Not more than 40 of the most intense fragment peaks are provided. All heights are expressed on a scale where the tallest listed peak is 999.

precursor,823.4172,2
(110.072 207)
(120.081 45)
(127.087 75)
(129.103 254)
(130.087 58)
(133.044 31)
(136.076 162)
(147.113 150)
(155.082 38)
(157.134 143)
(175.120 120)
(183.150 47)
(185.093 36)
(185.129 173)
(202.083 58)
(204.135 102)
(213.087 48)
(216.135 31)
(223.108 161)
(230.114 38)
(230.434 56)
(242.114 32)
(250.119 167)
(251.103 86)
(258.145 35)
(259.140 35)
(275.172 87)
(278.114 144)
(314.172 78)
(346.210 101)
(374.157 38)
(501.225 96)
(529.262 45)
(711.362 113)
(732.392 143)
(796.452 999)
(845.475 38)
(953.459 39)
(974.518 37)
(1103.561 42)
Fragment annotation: no assignments
Best match: unassigned

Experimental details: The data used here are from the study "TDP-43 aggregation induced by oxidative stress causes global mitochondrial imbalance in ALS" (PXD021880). Origin (species): Mus musculus. Protein digestion was performed with trypsin. The spectra were recorded on Q Exactive HF. Processing: isotope clusters collapsed and converted to charge 1; other peaks left as measured.